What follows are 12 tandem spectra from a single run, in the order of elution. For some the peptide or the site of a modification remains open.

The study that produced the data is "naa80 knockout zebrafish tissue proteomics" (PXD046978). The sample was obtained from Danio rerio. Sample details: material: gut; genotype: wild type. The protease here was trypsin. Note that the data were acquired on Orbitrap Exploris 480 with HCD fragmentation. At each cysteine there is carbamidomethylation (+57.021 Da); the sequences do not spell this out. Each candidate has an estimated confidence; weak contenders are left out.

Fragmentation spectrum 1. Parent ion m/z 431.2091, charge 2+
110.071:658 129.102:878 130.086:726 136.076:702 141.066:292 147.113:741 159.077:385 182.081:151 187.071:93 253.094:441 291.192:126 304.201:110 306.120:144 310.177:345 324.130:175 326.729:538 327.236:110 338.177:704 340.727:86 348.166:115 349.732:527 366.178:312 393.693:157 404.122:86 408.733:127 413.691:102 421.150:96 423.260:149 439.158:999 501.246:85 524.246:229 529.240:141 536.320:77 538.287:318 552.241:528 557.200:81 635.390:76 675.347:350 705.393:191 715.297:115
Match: GEHDIYK
Posterior probability: 0.99
Modified residues: none; Error: +0.9 ppm; Protein match: pancreatic elastase (cela1.6, Q6AZC0)
Ion assignments: 110.071 imm H, 129.102 y1-H2O, 130.086 y1-NH3, 136.076 imm Y, 147.113 y1, 159.077 a2, 187.071 b2, 253.094 HD internal, 306.120 b3-H2O, 310.177 y2, 324.130 b3, 338.177 y5++, 366.178 HDI internal, 393.693 y6-H2O++, 421.150 b4-H2O, 423.260 y3, 439.158 b4, 524.246 a5, 529.240 HDIY internal, 538.287 y4, 552.241 b5, 675.347 y5

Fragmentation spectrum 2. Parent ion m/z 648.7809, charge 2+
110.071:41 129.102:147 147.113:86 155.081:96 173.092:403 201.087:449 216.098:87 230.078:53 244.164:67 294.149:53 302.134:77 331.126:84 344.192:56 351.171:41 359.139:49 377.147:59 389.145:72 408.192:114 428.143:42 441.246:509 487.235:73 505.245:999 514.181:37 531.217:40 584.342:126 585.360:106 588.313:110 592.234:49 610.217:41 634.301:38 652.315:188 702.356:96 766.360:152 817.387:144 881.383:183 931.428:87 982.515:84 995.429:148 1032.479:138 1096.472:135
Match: AETNDNFPGGM[Oxidation]K
Posterior probability: 0.99
Modified residues: oxidation on M11; Error: +1.6 ppm
Ion assignments: 129.102 y1-H2O, 147.113 y1, 155.081 PG internal, 173.092 a2, 201.087 b2, 216.098 TN internal, 230.078 ND internal, 294.149 y2, 302.134 b3, 331.126 TND internal, 344.192 y4-CH4SO, 351.171 y3, 359.139 PGGM[Oxidation] internal, 377.147 DNF internal, 408.192 y4, 441.246 y5-CH4SO, 505.245 y5, 514.181 b5-NH3, 588.313 y6-CH4SO, 652.315 y6, 702.356 y7-CH4SO, 766.360 y7, 817.387 y8-CH4SO, 881.383 y8, 931.428 y9-CH4SO, 995.429 y9, 1032.479 y10-CH4SO, 1096.472 y10

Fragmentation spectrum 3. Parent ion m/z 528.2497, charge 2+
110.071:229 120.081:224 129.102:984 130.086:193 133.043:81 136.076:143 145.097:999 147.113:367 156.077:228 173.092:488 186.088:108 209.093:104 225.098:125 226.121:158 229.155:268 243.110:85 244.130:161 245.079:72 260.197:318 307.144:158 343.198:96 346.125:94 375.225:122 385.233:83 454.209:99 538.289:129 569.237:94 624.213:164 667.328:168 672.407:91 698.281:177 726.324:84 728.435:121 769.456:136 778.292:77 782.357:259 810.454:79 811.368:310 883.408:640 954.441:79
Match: DKLEDFCK at M+1
Posterior probability: 0.99
Modified residues: only the fixed ones; Protein match: Tripartite motif-containing protein 16 (ftr94, A0A8N7T6I4)
Ion assignments: 120.081 imm F, 129.102 y1-H2O, 130.086 y1-NH3, 133.043 imm C(cam), 147.113 y1, 226.121 b2-H2O, 244.130 b2, 307.144 y2, 454.209 y3, 569.237 y4, 698.281 y5, 811.368 y6

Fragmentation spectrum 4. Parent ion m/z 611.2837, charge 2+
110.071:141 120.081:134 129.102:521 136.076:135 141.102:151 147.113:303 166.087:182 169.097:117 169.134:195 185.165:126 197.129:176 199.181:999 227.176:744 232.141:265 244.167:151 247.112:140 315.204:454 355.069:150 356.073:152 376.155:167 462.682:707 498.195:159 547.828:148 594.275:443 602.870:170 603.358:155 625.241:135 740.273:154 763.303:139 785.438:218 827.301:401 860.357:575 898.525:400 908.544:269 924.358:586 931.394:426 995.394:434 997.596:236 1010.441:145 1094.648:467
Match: IIAPSDMM[Oxidation]DGR
Posterior probability: 0.60
Also possible: IIAPSDM[Oxidation]MDGR, probability 0.40
Protein match: Delta-aminolevulinic acid dehydratase (alad, Q568L9)
Ion assignments for the leading candidate: 199.181 a2, 227.176 b2, 232.141 y2, 462.682 y8++, 498.195 y9++, 625.241 y5, 740.273 y6, 763.303 y7-CH4SO, 827.301 y7, 860.357 y8-CH4SO, 924.358 y8, 931.394 y9-CH4SO, 995.394 y9

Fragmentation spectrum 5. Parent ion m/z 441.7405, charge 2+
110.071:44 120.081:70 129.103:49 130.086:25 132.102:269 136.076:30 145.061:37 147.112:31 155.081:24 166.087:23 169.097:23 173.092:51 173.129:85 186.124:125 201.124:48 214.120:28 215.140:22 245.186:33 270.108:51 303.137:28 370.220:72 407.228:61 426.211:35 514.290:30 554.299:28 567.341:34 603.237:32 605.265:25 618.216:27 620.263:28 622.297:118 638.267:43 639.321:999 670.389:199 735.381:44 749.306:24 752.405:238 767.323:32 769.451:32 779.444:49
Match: SGALFPYK
Posterior probability: 0.70
Ion assignments: 120.081 imm F, 129.103 y1-H2O, 130.086 y1-NH3, 136.076 imm Y, 145.061 b2, 147.112 y1, 407.228 y3, 554.299 y4

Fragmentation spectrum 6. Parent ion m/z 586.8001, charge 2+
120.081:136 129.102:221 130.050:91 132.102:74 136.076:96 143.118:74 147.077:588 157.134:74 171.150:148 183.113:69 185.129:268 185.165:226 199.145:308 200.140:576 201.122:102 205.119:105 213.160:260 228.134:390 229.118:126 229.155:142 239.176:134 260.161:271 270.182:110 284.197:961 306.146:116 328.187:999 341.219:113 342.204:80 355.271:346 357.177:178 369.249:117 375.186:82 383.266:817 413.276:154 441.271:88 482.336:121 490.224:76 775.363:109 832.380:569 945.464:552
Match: NIIGGLDEEGR
Posterior probability: 0.80
Ion assignments: 200.140 a2, 228.134 b2, 284.197 IIG internal, 341.219 b3, 490.224 y4, 775.363 y7, 832.380 y8, 945.464 y9

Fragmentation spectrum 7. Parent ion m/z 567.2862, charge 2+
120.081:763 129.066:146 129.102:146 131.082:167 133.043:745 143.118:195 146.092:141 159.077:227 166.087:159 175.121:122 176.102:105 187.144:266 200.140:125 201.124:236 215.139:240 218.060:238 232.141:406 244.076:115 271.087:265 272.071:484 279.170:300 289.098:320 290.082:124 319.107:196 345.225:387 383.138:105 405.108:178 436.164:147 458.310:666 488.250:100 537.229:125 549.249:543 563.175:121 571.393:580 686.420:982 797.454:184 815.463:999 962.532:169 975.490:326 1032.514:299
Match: TGCEDILLGR
Posterior probability: 0.99
Modified residues: only the fixed ones; Error: +2.8 ppm; Protein match: adenosylhomocysteinase (ahcy, Q803T5)
Ion assignments: 131.082 a2, 133.043 imm C(cam), 159.077 b2, 175.121 y1, 218.060 GC internal, 232.141 y2, 272.071 CE-H2O internal, 290.082 CE internal, 319.107 b3, 345.225 y3, 405.108 CED internal, 458.310 y4, 488.250 y8++, 563.175 b5, 571.393 y5, 686.420 y6, 797.454 y7-H2O, 815.463 y7, 975.490 y8, 1032.514 y9

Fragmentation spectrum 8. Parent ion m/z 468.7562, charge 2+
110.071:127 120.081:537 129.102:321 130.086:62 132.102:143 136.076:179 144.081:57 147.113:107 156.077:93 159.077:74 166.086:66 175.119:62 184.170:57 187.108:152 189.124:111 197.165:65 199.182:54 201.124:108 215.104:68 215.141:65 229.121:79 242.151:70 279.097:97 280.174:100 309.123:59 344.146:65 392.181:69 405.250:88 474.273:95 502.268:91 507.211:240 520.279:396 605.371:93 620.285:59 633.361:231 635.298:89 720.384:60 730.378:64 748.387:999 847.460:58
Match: KLYDIDVA
Posterior probability: 0.99
Modified residues: none; Error: +1.5 ppm; Protein match: Large ribosomal subunit protein uL23 (rpl23a, F1QGI3)
Ion assignments: 136.076 imm Y, 189.124 y2, 344.146 DID internal, 392.181 LYD internal, 405.250 b3, 502.268 b4-H2O, 507.211 YDID internal, 520.279 b4, 605.371 a5, 633.361 b5, 730.378 b6-H2O, 748.387 b6, 847.460 b7

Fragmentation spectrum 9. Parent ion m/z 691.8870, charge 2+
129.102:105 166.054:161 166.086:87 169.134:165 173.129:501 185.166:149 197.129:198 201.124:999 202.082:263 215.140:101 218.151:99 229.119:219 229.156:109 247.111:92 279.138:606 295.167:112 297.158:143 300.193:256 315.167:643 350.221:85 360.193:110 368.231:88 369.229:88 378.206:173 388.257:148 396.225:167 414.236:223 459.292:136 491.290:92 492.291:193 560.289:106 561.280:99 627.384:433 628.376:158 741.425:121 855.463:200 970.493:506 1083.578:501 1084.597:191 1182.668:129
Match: SLVLDNNPAAGLAK
Posterior probability: 0.99
Modified residues: none; Error: +2.1 ppm; Protein match: Glutathione synthetase (gss, Q5XJT8)
Ion assignments: 129.102 y1-H2O, 173.129 a2, 201.124 b2, 218.151 y2, 229.119 LD internal, 297.158 PAAG internal, 300.193 b3, 388.257 y4, 459.292 y5, 627.384 y7, 741.425 y8, 855.463 y9, 970.493 y10, 1083.578 y11, 1182.668 y12

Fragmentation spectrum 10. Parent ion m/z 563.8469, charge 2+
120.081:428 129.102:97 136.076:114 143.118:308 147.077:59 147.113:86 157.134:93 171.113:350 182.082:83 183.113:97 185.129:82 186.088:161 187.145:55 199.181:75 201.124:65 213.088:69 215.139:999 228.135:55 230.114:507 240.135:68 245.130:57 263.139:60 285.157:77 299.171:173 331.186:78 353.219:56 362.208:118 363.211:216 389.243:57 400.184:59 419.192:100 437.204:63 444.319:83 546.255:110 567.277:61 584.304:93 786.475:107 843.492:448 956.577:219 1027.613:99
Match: VALGNDIALIK
Posterior probability: 0.99
Modified residues: none; Error: +3.1 ppm; Protein match: Elastase 3 like isoform X1 (ela3l, A0A8M9QDY3)
Ion assignments: 129.102 y1-H2O, 143.118 a2, 147.113 y1, 171.113 b2, 285.157 LGN internal, 400.184 LGND internal, 444.319 y4, 786.475 y7, 843.492 y8, 956.577 y9, 1027.613 y10

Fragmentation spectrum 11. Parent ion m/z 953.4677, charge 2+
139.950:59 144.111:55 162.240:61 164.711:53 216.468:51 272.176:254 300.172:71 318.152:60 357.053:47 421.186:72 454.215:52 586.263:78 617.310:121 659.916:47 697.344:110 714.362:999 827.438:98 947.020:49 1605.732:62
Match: WIAENETSFLPPVCNK at M+1
Posterior probability: 0.90
Modified residues: only the fixed ones; Protein match: 3-hydroxyanthranilate 3,4-dioxygenase (haao, Q5U3F8)
Ion assignments: 272.176 a2, 300.172 b2, 421.186 y3, 454.215 PPVC internal, 617.310 y5, 697.344 y6-NH3, 714.362 y6, 827.438 y7

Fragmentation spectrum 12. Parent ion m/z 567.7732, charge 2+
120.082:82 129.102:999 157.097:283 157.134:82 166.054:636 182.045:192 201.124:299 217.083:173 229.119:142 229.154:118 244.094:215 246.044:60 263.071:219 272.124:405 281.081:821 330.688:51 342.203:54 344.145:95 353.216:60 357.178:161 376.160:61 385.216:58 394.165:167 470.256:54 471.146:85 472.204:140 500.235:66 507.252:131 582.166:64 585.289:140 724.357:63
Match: GVDLDQLLDM[Oxidation]
Posterior probability: 0.99
Modified residues: oxidation on M10; Error: +3.9 ppm; Protein match: 40S ribosomal protein S15 (rps15, Q6Q421)
Ion assignments: 129.102 a2, 157.097 b2, 166.054 y1, 201.124 DL-CO internal, 217.083 y2-CH4SO, 229.119 DL internal, 244.094 DQ internal, 263.071 y2-H2O, 272.124 b3, 281.081 y2, 342.203 LLD internal, 344.145 DLD internal, 357.178 LDQ internal, 394.165 y3, 472.204 DLDQ internal, 500.235 b5, 507.252 y4, 724.357 b7-NH3